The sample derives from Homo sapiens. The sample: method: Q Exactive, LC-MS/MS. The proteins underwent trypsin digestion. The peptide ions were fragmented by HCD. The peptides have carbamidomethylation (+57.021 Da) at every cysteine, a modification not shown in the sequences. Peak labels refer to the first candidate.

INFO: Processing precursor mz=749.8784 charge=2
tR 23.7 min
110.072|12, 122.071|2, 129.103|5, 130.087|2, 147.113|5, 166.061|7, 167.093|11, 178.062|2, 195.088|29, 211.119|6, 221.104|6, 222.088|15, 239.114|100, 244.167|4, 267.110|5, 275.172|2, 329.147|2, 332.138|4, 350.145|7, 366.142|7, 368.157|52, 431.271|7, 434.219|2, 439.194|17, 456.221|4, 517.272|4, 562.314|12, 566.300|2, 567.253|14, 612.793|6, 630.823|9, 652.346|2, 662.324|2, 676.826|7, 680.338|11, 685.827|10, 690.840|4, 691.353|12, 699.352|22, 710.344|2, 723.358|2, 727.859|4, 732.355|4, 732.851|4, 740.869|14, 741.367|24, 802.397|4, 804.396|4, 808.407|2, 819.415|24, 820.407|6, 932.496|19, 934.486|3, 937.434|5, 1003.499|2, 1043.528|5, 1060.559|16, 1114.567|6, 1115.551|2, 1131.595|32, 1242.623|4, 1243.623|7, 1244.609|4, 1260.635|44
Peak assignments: b2 = 239.114, b3 = 368.157, y10 = 1260.635, y9 = 1131.595, precursor-NH3(2+) = 741.367, y6 = 819.415, y11(2+) = 699.352, y7 = 932.496, b4 = 439.194, y8 = 1060.559, precursor-H2O(2+) = 740.869, b5 = 567.253, y4 = 562.314, y5 = 691.353, imm. H = 110.072, b6 = 680.338, y10(2+) = 630.823, b11(2+) = 676.826, b3-H2O = 350.145, y3 = 431.271, b10(2+) = 612.793, y9-NH3 = 1114.567, b2-H2O = 221.104, a2 = 211.119, y1-H2O = 129.103, y8-NH3 = 1043.528, y1 = 147.113, HE internal = 267.110, b8 = 937.434, y10-H2O = 1242.623, y11-NH3(2+) = 690.840, y1-NH3 = 130.087, EAQ internal = 329.147, y9(2+) = 566.300, y2 = 275.172, b6-H2O = 662.324, a6 = 652.346
ID: THEAQIQEMRQK - 99%
Chemical formula: C61H103N21O21S
Calculated monoisotopic mass: 1497.7358 Da
Share of listed intensity explained: 78%
Bonds covered: 11 of 11
Protein's organism: Homo sapiens
Order taken from the database: none